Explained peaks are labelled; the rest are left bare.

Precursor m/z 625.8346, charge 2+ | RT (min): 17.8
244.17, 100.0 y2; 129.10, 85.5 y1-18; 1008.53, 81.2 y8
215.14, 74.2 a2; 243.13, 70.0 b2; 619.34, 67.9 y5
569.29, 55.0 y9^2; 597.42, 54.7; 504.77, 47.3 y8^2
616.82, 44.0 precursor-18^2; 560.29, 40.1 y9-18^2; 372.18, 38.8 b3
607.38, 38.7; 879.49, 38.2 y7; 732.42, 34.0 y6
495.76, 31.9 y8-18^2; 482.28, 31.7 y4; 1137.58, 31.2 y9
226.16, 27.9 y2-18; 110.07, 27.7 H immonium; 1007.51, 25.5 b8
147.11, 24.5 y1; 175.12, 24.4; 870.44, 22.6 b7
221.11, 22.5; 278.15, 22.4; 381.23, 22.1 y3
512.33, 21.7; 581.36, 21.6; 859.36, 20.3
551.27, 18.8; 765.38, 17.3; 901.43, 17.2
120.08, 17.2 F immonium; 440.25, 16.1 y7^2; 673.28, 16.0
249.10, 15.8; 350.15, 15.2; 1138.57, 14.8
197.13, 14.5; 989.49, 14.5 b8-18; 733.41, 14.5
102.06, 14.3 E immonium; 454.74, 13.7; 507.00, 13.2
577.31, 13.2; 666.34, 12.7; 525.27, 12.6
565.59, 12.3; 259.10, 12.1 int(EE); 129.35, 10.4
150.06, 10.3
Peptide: IEEFLHTHPK
ID confidence: 99%
Also possible: none found
Modifications: none
Backbone bonds with an ion: 9 of 9
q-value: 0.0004
Measured neutral mass: 1249.655 Da
Order taken from the database: none

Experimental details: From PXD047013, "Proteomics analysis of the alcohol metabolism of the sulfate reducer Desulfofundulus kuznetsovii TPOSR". The sample is from Desulfofundulus sp. TPOSR. Experimental condition: strain: TPOSR (DSM 110707); genome: GCF_011393055.1; material: cells; time: mid-exponential phase. Digestion protease: trypsin. Tandem mass spectra were obtained on Orbitrap Exploris 480 by means of HCD fragmentation.